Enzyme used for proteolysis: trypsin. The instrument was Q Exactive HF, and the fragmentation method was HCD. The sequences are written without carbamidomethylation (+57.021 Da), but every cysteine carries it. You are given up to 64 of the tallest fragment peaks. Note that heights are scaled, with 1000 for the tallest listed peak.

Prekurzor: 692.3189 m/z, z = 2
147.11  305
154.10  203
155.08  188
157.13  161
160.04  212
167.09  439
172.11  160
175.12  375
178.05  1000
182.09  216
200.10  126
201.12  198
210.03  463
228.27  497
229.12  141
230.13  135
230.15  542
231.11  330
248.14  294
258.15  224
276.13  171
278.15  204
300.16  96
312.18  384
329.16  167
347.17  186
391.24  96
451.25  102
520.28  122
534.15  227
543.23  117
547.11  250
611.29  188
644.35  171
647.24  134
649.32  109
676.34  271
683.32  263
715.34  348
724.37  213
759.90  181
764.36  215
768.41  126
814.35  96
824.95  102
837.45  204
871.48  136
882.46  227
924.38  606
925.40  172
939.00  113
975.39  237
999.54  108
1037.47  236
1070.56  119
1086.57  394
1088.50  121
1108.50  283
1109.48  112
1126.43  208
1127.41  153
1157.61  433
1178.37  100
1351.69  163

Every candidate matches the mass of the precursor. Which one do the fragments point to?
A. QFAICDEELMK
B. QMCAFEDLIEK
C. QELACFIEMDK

The answer is A, QFAICDEELMK. b and y ions matched in the spectrum: 11 for A, 1 for B and 1 for C.

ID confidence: 99%
Ions assigned:
147.11 → y1
278.15 → y2
391.24 → y3
520.28 → y4
649.32 → y5
764.36 → y6
924.38 → y7
1037.47 → y8
1108.50 → y9
276.13 → b2
347.17 → b3
329.16 → b3-18
975.39 → b8-18
248.14 → a2
683.32 → parent-18^2
534.15 → internal CDEE